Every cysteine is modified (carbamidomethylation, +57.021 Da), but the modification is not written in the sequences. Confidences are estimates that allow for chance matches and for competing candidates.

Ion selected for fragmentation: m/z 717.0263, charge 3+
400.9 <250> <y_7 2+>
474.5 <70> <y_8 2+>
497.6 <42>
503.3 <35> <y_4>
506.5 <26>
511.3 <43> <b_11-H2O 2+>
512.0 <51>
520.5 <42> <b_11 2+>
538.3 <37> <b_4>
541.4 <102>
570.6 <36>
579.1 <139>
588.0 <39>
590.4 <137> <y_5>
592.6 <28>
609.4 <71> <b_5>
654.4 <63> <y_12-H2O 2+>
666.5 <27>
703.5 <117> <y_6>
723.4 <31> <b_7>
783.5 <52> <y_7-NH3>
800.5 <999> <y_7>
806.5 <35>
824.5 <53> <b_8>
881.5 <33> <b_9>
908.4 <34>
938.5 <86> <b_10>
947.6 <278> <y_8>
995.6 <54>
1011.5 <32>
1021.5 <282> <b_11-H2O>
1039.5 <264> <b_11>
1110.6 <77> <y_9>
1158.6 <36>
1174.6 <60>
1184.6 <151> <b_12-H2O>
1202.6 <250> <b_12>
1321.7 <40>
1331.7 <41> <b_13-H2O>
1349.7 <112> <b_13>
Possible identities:
1. LTWHAGGTGGTYFPLSNEIK (confidence 99%)
Modified residues: none | Molecular formula: C99H145N25O29 | Explained intensity: 82% | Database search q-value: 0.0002 | Precursor neutral mass: 2148.057 Da

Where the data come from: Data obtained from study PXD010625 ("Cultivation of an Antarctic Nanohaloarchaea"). Recorded for this sample: run type: fraction series; organism: Candidatus Nanohaloarchaeum antarcticus with Halorubrum lacusprofundi (enrichment co-culture); material: cells (whole cell protein extract); extract: SDS-PAGE gel slice, in-gel trypsin digest; fraction: gel slice 52-95 kDa. Proteolytic enzyme: trypsin. What were the spectra measured on? Orbitrap Fusion Lumos. Expect fragment mass errors of up to 0.5 m/z.